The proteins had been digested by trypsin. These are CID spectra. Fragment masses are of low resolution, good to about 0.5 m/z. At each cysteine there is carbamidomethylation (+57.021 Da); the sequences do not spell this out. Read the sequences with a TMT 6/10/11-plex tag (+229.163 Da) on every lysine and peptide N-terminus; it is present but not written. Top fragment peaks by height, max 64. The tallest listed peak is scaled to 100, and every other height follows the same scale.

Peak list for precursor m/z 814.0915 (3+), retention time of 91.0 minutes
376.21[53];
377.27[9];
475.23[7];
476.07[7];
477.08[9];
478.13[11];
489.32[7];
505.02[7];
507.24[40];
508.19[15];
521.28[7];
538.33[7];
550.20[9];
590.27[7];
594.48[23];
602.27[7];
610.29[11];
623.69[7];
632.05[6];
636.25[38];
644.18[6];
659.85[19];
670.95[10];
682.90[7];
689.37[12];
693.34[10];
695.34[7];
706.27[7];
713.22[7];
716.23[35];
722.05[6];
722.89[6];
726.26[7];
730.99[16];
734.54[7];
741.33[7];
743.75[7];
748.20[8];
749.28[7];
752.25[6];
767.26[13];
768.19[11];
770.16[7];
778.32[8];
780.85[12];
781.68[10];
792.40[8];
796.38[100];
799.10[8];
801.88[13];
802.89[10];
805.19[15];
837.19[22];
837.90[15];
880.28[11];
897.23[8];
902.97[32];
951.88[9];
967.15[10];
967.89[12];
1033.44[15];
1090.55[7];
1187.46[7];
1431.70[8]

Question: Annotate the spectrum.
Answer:
mz,ion
376.21,y1
507.24,y2
636.25,y3
767.26,y4
880.28,y5
602.27,b3
1187.46,b8
594.48,b8++
659.85,b9++
1431.70,b10
716.23,b10++
780.85,b11++
837.19,b12++
902.97,b13++
967.89,b14++
377.27,y1 13C
508.19,y2 13C

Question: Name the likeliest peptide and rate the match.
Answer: QDEPIDLFMIEIMEMK (secure, 99%)

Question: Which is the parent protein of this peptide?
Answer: T-complex protein 1 subunit zeta (CCT6A, P40227), residues 182 to 197.